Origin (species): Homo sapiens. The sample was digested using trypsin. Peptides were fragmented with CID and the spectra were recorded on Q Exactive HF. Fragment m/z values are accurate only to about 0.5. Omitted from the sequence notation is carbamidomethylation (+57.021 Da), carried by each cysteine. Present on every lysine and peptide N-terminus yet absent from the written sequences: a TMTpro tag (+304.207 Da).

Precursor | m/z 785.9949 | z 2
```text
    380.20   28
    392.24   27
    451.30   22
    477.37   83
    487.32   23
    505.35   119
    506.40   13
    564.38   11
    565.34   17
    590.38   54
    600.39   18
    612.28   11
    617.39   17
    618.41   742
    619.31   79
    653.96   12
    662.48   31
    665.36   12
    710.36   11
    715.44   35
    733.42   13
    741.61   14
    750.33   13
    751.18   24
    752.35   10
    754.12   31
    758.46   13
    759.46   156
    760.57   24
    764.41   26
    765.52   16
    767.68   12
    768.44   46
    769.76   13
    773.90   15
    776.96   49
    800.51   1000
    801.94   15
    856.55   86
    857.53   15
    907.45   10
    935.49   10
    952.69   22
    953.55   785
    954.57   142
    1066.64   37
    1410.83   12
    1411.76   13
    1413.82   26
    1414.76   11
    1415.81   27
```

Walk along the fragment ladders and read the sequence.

Precursor at m/z 785.9949 and 2+, hence neutral mass 1569.975 Da.

From the C-terminus, the y series, with water plus one proton (19.018) as its origin:
y1 451.30: +432.28 = K(+304.21)
y? 565.34: +114.04 = a gap consistent with N, or G + G
y? 662.48: +97.14 = P
y? 759.46: +96.98 = P
y? 856.55: +97.09 = P
y? 953.55: +97.00 = P
y? 1066.64: +113.09 = L/I
MH+ - last y ion: 504.34 = maybe A + E, or L/I + S, or T + V, after taking off the terminal +304.21; order not shown

Series: b; read from: N-terminus; start: a proton (1.007):
b1 392.24: +391.23 = S with the terminal +304.21
b2 505.35: +113.11 = L/I
b3 618.41: +113.06 = L/I
b4 715.44: +97.03 = P

Partial sequence: SLLPPPP[gap 114.04]K. L = Leu or Ile.

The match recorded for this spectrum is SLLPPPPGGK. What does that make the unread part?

GG weighs 114.043, for the gap of 114.04.
Its calculated mass is 1569.974 Da, and the precursor gives 1569.975.

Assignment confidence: 99%
What each peak is: 451.30 y1+, 565.34 y3+, 662.48 y4+, 759.46 y5+, 380.20 y5++, 856.55 y6+, 953.55 y7+, 1066.64 y8+, 392.24 b1+, 505.35 b2+, 618.41 b3+, 715.44 b4+, 487.32 b2-H2O+, 477.37 a2+, 776.96 precursor-H2O++, 506.40 b2+ iso1, 619.31 b3+ iso1, 760.57 y5+ iso1, 857.53 y6+ iso1, 954.57 y7+ iso1